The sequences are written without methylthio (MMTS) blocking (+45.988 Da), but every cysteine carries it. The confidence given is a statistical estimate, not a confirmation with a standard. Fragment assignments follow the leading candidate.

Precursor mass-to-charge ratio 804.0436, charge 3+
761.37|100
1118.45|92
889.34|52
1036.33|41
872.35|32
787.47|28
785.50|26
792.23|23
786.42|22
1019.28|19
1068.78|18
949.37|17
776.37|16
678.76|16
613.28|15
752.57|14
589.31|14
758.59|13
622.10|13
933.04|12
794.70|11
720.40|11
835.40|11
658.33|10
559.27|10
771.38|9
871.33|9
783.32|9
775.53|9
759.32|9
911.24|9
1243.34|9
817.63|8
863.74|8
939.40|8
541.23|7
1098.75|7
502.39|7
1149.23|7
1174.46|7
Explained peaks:
502.39 → y4
589.31 → y5
720.40 → y6
835.40 → y7
949.37 → y8
1036.33 → y9
761.37 → y14^2
939.40 → y17^2
1098.75 → y20^2
776.37 → b7
889.34 → b8
1174.46 → b11
911.24 → b17^2
1118.45 → b21^2
752.57 → y14-18^2
759.32 → b7-17
871.33 → b8-18
872.35 → b8-17
678.76 → b13-18^2
1019.28 → b19^2 or y9-17
Sequences that fit:
1. NVDGFQDLPSTSISNDMSEVVR - near certain
Molecular formula: C100H160N28O39S; Monoisotopic mass: 2409.1118 Da; Bond coverage: 12 of 21; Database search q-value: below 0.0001; From protein: Elongation factor 1 beta central acidic region eukaryote domain-containing protein (BEMITA_LOCUS4013, A0A9P0A635); Organism: Bemisia tabaci; Residues the ladder does not order: N1-V2, D3-F5, Q6-D7, P9-T11, S12-I13, E19-V21

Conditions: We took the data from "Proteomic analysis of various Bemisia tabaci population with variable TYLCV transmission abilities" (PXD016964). Organism(s): Bemisia tabaci. The sample: material: whole adult insects; medium: cotton seedlings. The proteins had been digested by trypsin. These spectra were measured on LTQ Orbitrap Velos. Fragment m/z values are accurate only to about 0.5.